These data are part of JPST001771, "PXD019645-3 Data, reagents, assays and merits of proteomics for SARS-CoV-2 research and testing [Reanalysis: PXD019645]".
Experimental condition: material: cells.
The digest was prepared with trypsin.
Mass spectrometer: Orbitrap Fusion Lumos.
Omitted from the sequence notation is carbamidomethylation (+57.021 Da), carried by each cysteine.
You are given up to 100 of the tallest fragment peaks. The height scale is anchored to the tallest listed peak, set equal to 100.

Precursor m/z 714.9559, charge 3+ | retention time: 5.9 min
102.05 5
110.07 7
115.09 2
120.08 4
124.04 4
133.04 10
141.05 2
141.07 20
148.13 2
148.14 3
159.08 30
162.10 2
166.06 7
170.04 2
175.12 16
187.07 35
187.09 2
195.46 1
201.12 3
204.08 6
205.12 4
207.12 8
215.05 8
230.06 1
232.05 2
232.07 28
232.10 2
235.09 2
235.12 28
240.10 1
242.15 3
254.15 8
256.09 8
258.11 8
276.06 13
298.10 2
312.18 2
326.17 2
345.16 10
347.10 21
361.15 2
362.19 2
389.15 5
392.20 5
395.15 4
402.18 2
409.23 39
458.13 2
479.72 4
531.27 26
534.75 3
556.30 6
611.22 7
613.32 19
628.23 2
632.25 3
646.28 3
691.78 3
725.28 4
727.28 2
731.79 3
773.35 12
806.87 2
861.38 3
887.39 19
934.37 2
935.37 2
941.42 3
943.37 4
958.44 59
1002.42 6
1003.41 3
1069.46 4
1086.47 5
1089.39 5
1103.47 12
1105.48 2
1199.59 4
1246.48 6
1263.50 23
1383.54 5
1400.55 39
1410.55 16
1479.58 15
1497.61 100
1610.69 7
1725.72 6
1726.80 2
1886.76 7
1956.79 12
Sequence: GEACDIPHCTDNCGFPHR
ID confidence: secure
Modified residues: only the fixed ones; Molecular formula: C86H127N29O30S3; Calculated mass: 2141.8466 Da; Precursor mass error: -0.3 ppm; Intensity explained: 68%; Bonds covered: 16 of 17
Ions assigned:
102.05: immonium E
110.07: immonium H
120.08: immonium F
133.04: immonium C(cam)
159.08: a_2
175.12: y_1
187.07: b_2
204.08: internal AC-CO
205.12: y_3^2+
207.12: internal PH-CO
232.07: internal AC
235.12: internal PH
240.10: b_3-H2O
258.11: b_3
276.06: internal CD
298.10: internal HC
312.18: y_2
326.17: internal DIP
347.10: internal ACD
389.15: internal CDI
392.20: y_3-NH3
395.15: internal PHC
409.23: y_3
556.30: y_4
611.22: internal PHCTD
613.32: y_5
628.23: b_6-H2O
632.25: y_10^2+
691.78: y_11-H2O^2+
773.35: y_6
887.39: y_7
934.37: y_15-H2O^2+
943.37: y_15^2+
1002.42: y_8
1103.47: y_9
1246.48: y_10-NH3
1263.50: y_10
1383.54: y_11-NH3
1400.55: y_11
1497.61: y_12
1610.69: y_13
1725.72: y_14
1956.79: y_16